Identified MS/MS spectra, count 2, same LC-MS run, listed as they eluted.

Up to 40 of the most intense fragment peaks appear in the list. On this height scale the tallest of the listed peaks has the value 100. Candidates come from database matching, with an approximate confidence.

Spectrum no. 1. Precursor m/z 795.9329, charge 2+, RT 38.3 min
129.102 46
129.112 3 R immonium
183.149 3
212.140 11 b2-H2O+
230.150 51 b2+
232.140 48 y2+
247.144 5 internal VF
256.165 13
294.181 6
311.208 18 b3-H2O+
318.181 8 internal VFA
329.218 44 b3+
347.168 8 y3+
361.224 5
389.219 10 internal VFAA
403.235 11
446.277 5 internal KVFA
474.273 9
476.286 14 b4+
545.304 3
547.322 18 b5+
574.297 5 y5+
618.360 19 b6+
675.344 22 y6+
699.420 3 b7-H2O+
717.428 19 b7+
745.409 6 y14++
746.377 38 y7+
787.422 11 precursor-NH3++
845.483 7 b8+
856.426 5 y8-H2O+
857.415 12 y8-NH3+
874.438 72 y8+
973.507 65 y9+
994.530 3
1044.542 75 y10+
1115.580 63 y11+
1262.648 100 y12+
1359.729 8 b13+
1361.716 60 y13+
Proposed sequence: TKVFAAVQATNLDGR (confidence 0.99)
Explained intensity: 89% | Taxon: Homo sapiens

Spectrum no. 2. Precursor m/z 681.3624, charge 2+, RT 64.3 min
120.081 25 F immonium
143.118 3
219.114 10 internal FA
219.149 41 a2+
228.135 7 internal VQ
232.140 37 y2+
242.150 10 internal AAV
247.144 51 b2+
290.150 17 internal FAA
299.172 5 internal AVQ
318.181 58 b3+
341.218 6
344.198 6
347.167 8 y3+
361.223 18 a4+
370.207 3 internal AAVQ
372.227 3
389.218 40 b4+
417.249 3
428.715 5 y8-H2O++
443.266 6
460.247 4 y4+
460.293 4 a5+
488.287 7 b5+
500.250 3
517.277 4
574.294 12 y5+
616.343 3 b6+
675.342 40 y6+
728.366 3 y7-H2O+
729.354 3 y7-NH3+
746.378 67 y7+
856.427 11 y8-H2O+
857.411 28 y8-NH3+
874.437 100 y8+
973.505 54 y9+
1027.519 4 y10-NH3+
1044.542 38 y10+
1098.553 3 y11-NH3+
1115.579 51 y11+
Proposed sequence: VFAAVQATNLDGR (confidence 0.99)
Explained intensity: 96% | Taxon: Homo sapiens

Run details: The sample is from Homo sapiens. The proteins underwent trypsin digestion. Fragmentation | HCD.